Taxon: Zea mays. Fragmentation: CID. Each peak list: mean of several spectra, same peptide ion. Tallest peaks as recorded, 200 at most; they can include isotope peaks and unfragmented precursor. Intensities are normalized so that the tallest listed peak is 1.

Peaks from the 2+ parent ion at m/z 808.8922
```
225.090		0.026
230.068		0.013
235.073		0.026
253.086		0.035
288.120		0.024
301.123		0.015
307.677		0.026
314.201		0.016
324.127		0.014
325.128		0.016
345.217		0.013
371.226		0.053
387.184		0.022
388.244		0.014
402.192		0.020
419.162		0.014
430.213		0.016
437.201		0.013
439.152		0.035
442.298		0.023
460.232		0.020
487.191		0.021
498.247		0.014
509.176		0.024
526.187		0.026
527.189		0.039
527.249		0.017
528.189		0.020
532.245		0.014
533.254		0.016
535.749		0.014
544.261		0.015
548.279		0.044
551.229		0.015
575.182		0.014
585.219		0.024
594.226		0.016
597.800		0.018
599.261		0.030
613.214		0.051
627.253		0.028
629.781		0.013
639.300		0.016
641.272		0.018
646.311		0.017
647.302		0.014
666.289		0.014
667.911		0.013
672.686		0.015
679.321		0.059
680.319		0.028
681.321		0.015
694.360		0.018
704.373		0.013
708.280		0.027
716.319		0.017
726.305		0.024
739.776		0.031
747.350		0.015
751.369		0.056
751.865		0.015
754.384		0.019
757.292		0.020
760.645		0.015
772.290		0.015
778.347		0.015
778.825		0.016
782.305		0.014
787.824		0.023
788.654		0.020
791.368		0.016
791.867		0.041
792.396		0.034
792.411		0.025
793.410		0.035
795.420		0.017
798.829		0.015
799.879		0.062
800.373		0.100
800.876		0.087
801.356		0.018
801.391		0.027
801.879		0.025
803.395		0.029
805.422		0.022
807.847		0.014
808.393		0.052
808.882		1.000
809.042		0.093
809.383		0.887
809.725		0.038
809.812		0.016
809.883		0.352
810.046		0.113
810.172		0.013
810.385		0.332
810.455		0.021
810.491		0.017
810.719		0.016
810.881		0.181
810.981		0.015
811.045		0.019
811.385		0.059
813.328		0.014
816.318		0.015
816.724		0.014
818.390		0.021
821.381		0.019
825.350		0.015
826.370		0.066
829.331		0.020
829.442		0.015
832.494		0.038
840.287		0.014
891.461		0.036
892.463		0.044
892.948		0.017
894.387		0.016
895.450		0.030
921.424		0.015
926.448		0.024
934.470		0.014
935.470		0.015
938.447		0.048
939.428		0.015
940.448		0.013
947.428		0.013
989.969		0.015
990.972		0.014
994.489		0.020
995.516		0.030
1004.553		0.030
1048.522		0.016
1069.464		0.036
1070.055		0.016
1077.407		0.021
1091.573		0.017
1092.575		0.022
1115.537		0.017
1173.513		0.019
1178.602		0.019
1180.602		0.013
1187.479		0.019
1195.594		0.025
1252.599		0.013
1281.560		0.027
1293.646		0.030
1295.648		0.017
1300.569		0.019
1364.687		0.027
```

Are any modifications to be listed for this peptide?
No modifications to list.

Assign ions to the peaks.
548.279 y5
679.321 y6
792.411 y7
891.461 y8
1004.553 y9
1091.573 y10
1178.602 y11
1293.646 y12
647.302 y12^2+
1364.687 y13
751.369 y14^2+
253.086 b2
324.127 b3
439.152 b4
526.187 b5
613.214 b6
726.305 b7
825.350 b8
938.447 b9
1069.464 b10
235.073 b2-H2O
708.280 b7-H2O
1281.560 b12-H2O
641.272 b12-H2O^2+
225.090 a2
585.219 a6
799.879 parent-H2O^2+
800.373 parent-NH3^2+
808.882 parent^2+
680.319 y6 13C
681.321 y6 13C2
751.865 y14^2+ 13C
800.876 parent-NH3^2+ 13C
801.391 parent-NH3^2+ 13C2
801.879 parent-NH3^2+ 13C3
809.383 parent^2+ 13C
809.883 parent^2+ 13C2
810.385 parent^2+ 13C3
1092.575 y10 13C

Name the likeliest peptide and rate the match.
DHADSSIVIMMVGNK
Confidence: 0.99

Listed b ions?
b2, b3, b4, b5, b6, b7, b8, b9 and b10.

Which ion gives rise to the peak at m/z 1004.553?
At m/z 1004.553 the ion is y9, which denotes the last 9 residues (IVIMMVGNK), charge 1+.